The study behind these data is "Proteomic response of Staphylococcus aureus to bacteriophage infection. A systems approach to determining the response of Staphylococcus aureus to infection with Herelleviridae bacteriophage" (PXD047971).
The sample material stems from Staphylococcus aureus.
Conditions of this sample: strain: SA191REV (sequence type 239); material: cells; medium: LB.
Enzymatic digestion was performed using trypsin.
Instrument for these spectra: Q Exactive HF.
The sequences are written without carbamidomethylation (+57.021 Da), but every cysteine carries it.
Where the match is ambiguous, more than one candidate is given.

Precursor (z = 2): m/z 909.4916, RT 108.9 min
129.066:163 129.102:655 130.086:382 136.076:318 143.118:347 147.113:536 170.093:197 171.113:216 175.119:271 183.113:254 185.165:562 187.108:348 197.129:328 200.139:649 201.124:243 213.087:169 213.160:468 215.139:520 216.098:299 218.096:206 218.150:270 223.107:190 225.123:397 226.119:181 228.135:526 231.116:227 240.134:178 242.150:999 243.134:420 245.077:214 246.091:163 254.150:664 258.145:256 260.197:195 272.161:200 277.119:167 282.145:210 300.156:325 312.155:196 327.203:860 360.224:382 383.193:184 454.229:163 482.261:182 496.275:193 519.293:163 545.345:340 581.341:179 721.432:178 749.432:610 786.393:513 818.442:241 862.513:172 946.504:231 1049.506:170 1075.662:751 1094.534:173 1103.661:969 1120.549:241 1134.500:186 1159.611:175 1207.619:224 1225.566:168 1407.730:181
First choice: VINIFETGANDVWVIK
Estimated probability: 0.90
Formula: C85H132N20O24
Calculated monoisotopic mass: 1816.9723 Da
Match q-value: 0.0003
Protein match: Ribosome maturation factor RimM (rimM, P66655)
Location: 118-133
Protein's organism: Staphylococcus aureus
Precursor neutral mass: 1816.969 Da
Order not shown by the fragments: V1-I2, I4-V12, W13-V14
Ion assignments:
  327.20 b3
  129.10 y1-H2O
  185.17 a2
  147.11 y1
  213.16 b2
  130.09 y1-NH3
  545.35 y4
  260.20 y2
Likely also present: EIGISLLEEDKIDFAK, 2+, precursor 910.49. Ions: y2 218.15, b2 243.13, b3 300.16, y9 1094.53, y10 1207.62, y12 1407.73